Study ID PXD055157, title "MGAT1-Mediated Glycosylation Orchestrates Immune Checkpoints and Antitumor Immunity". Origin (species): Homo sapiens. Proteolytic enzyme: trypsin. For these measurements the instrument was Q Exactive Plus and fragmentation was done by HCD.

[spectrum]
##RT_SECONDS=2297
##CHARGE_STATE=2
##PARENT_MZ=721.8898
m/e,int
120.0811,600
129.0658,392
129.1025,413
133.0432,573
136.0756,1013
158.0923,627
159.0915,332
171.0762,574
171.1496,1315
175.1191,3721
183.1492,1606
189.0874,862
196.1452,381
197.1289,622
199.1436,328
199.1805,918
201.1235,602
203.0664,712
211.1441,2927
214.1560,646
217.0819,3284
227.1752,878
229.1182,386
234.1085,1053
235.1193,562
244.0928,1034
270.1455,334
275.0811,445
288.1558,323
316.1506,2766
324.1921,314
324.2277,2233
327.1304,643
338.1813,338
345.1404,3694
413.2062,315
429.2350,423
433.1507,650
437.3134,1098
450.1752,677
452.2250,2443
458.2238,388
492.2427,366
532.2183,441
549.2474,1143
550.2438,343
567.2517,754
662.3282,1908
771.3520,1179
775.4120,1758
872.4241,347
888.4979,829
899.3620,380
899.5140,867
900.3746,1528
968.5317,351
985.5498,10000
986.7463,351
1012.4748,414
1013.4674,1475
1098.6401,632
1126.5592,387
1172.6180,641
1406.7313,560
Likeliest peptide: TDQLPLIIVC(cam)DR
How sure: 99%
Other candidates: none close
Modified residues: carbamidomethylation on C10
Calculated monoisotopic mass: 1441.7599 Da
Precursor mass error: +3.6 ppm
Explained intensity: 61%
Cleavages seen: 9 of 11
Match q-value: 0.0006
Neutral mass: 1441.765 Da
Cleavage: one end was not made by the enzyme
Order taken from the database: T1-D2, C10-D11
Annotated peaks:
y8 985.5498
y1 175.1191
b3 345.1404
b2 217.0819
internal LP 211.1441
internal LPL 324.2277
y5 662.3282
y6 775.4120
internal LP-CO 183.1492
y4 549.2474
internal LPLI 437.3134
internal DQ 244.0928
internal LI-CO 199.1805
internal LI 227.1752
a2 189.0874
y7 888.4979
y3 450.1752
y3-NH3 433.1507
b3-H2O 327.1304
y9 1098.6401
y1-NH3 158.0923
imm(C(cam)) 133.0432
y4-NH3 532.2183
b4 458.2238
y8-NH3 968.5317